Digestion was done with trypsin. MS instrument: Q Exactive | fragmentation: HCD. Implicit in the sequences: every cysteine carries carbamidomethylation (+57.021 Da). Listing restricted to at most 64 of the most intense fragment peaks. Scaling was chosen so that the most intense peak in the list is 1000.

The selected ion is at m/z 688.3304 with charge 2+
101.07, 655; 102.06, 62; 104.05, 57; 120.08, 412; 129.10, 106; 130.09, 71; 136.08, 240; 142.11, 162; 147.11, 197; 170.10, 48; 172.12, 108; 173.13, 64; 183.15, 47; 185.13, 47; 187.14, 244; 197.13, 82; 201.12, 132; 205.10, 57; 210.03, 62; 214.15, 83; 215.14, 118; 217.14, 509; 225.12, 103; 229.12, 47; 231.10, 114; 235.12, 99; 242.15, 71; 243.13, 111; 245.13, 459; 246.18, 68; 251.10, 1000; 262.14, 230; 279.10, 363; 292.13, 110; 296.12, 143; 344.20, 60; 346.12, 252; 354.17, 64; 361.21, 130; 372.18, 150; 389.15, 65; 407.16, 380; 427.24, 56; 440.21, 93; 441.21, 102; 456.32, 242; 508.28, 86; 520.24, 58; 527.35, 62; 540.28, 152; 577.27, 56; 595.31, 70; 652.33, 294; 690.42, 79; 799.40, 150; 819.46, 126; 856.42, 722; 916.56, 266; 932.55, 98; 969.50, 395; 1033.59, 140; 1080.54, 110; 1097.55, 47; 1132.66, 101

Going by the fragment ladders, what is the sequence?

Charge 2+ and m/z 688.3304 put the neutral mass of the precursor at 1374.646 Da.

y ladder, read from the C-terminal end, beginning with water plus a proton (19.018):
y1 147.11: +128.09 = K
y2 262.14: +115.03 = D
y3 361.21: +99.07 = V
y4 508.28: +147.07 = F
y5 595.31: +87.03 = S
y6 652.33: +57.02 = G
y7 799.40: +147.07 = F
y8 856.42: +57.02 = G
y9 969.50: +113.08 = L/I
y10 1097.55: +128.05 = Q
Subtracting the last y ion from MH+: 278.10 = possibly D + Y, or F + M (order not shown)

Stepping through the b ions from the N-terminus, beginning from a proton (1.007):
b2 279.10: +278.09 = possibly D + Y, or F + M, or M + M(+15.99) (order not shown)
b3 407.16: +128.06 = Q
b4 520.24: +113.08 = L/I

Sequence with mass gaps: <278.09>QLGFGSFVDK. Mass does not tell L from I, so L stands for either.

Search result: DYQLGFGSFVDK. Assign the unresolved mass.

278.09 Da is DY, whose residues add up to 278.090.
Its calculated mass is 1374.646 Da, and the precursor gives 1374.646.

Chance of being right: 0.99
Fragment matches: 251.10: a_2 | 856.42: y_8 | 101.07: immonium Q | 120.08: immonium F | 969.50: y_9 | 407.16: b_3 | 279.10: b_2 | 652.33: y_6 | 136.08: immonium Y | 262.14: y_2 | 147.11: y_1 | 540.28: y_10-H2O++ | 799.40: y_7 | 361.21: y_3 | 1080.54: y_10-NH3 | 292.13: internal YQ | 129.10: y_1-H2O | 508.28: y_4 | 214.15: internal QL-CO | 242.15: internal QL | 130.09: y_1-NH3 | 595.31: y_5 | 389.15: b_3-H2O | 520.24: b_4 | 205.10: internal GF | 1097.55: y_10
Likely interfering peptide: MIVTLEYAPIVK [z=2] - 245.13: b_2 | 246.18: y_2 | 344.20: b_3 | 456.32: y_4 | 527.35: y_5 | 690.42: y_6 | 819.46: y_7 | 932.55: y_8 | 1033.59: y_9 | 1132.66: y_10